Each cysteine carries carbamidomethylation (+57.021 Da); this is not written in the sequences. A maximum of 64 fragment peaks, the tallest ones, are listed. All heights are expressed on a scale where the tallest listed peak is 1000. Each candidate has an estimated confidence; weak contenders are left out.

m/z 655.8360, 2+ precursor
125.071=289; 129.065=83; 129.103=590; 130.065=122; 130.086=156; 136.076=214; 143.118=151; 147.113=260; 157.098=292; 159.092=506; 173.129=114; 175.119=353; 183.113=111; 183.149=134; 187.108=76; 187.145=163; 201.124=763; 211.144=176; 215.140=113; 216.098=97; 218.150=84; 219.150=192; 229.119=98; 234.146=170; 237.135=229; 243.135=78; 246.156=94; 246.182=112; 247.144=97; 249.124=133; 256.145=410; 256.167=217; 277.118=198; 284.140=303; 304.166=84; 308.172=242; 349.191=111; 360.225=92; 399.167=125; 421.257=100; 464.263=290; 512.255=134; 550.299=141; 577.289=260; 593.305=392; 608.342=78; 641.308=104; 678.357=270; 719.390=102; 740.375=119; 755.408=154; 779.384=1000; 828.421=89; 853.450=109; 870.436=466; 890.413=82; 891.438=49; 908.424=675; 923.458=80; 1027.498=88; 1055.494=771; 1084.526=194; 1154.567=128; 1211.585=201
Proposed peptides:
* VGVFEWEAFAR (confidence 99%)
PTMs: none; Molecular formula: C63H87N15O16; Precursor error: +9.1 ppm; Explained intensity: 45%; Backbone bonds with an ion: 9 of 10; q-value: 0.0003; Taxon: Homo sapiens; Measured neutral mass: 1309.657 Da; Stretches of unproven order: A8-F9
Fragment ions: 175.12 (y_1), 246.16 (y_2), 464.26 (y_4), 593.31 (y_5), 779.38 (y_6), 908.42 (y_7), 1055.49 (y_8), 1154.57 (y_9), 1211.59 (y_10), 157.10 (b_2), 256.17 (b_3), 890.41 (y_7-H2O), 129.10 (a_2), 219.15 (internal-VF-CO), 247.14 (internal-VF), 249.12 (internal-FE-CO), 277.12 (internal-FE), 304.17 (internal-GVF), 159.09 (imm. W)

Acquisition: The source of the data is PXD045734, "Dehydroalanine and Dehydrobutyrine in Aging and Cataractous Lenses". The sample derives from Homo sapiens. Conditions of this sample: material: lens fiber cells; extract: urea-insoluble fraction; lens region: cortex. Enzyme: trypsin. The instrument in this experiment was Q Exactive; ions were fragmented by HCD.